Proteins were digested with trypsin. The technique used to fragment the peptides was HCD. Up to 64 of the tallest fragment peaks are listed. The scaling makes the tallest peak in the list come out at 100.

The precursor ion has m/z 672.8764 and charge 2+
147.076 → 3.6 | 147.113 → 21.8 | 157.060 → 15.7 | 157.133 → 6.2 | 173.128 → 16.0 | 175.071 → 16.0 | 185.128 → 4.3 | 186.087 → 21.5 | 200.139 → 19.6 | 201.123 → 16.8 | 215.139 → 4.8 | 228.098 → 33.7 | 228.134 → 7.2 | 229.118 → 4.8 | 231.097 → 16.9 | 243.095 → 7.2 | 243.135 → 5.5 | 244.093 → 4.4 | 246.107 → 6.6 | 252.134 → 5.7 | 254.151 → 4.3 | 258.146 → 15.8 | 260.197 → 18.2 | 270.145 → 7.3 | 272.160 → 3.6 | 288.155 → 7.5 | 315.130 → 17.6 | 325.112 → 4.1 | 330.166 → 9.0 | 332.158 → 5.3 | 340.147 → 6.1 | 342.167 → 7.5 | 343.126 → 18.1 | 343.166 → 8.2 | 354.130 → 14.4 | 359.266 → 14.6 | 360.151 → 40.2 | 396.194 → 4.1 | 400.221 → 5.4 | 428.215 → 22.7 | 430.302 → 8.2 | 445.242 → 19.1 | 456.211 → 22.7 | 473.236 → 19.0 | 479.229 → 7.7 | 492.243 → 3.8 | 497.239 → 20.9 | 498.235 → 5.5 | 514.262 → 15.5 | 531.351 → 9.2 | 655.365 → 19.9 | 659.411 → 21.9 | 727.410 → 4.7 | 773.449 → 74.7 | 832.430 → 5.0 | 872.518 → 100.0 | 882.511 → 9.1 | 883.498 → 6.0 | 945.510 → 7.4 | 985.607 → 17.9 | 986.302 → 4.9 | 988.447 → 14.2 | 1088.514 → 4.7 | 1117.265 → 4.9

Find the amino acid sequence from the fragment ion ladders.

The precursor at m/z 672.8764, charge 2+, has a neutral mass of 1343.738 Da.

Starting from water plus a proton (19.018), the y series reads from the C-terminus:
y1 147.113: +128.095 = K
y2 260.197: +113.084 = L/I
y3 359.266: +99.069 = V
y4 430.302: +71.036 = A
y5 531.351: +101.049 = T
y? 659.411: +128.060 = a gap consistent with Q, or A + G
y? 773.449: +114.038 = N
y? 872.518: +99.069 = V
y? 985.607: +113.089 = L/I
From the last y ion up to MH+: 359.14 = a stretch of undetermined residues

Starting from a proton (1.007), the b series reads from the N-terminus:
b2 175.071: +174.064 = a gap consistent with S + S
b3 246.107: +71.036 = A
b4 360.151: +114.044 = N
b5 473.236: +113.085 = L/I

From these steps alone: [174.064]ANLVN[128.060]TAVLK. L is written for L/I.

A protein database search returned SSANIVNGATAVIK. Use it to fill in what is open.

SS weighs 174.064, for the gap of 174.064.
GA weighs 128.059, for the gap of 128.060.
Total: 1343.741 Da calculated, 1343.738 Da from the precursor.

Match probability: 99%
Labelled peaks: 147.076 is a2 | 147.113 is y1 | 157.060 is b2-H2O | 175.071 is b2 | 186.087 is internal-AN | 200.139 is internal-NI-CO | 228.098 is b3-H2O | 228.134 is internal-NI | 246.107 is b3 | 254.151 is internal-TAV-H2O | 260.197 is y2 | 272.160 is internal-TAV | 332.158 is a4 | 343.126 is b4-NH3 | 359.266 is y3 | 360.151 is b4 | 430.302 is y4 | 445.242 is a5 | 456.211 is b5-NH3 | 473.236 is b5 | 531.351 is y5 | 659.411 is y7 | 773.449 is y8 | 872.518 is y9 | 985.607 is y10